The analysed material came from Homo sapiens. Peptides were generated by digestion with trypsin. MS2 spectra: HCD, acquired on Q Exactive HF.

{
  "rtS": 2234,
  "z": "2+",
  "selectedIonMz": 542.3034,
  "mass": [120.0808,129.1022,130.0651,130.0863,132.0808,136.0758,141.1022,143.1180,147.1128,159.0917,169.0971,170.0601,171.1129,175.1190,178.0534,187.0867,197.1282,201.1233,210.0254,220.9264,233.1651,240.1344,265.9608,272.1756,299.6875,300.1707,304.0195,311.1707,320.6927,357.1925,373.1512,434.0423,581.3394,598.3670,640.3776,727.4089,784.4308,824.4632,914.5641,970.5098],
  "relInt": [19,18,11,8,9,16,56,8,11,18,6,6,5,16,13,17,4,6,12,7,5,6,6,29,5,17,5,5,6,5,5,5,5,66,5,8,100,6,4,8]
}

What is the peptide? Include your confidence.
LWGEPVNLR, 99%

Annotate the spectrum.
m/z 175.12: y1
m/z 598.37: y5
m/z 299.69: y5^2+
m/z 727.41: y6
m/z 784.43: y7
m/z 970.51: y8
m/z 300.17: b2
m/z 357.19: b3
m/z 581.34: y5-NH3
m/z 272.18: a2
m/z 197.13: internal PV
m/z 311.17: internal PVN
m/z 373.15: internal WGE
m/z 159.09: imm(W)

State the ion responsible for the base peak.
The m/z 784.4308 peak is y7, meaning the last 7 residues (GEPVNLR), charge 1+.

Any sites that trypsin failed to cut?
No missed sites.

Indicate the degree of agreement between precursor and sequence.
Calculation gives m/z 542.3009, hence an error of +4.6 ppm.